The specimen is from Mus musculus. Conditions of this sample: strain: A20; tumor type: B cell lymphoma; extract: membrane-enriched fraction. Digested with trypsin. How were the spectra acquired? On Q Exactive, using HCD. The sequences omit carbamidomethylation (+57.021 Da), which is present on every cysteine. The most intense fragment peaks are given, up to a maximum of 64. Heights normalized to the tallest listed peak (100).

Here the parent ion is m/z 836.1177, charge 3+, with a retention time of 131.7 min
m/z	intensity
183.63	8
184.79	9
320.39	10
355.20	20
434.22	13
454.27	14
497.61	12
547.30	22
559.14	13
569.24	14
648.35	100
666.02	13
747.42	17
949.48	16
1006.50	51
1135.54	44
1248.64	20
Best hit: AVTTVIQSFTPILEGDSVTLVCR
Confidence: probable, 90%
Other possibilities: none
Modifications: only the fixed ones; Theoretical neutral mass: 2505.3149 Da; Precursor error: +6.5 ppm; Explained intensity: 80%; Bonds covered: 8 of 22; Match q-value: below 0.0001; Protein match: B-cell receptor CD22 (Cd22, P35329); Protein positions: 442-464; Measured neutral mass: 2505.331 Da
Identified fragments:
mz,ion
355.20,b4-H2O+
434.22,y3+
454.27,b5-H2O+
547.30,y4+
648.35,y5+
747.42,y6+
949.48,y8+
1006.50,y9+
1135.54,y10+
1248.64,y11+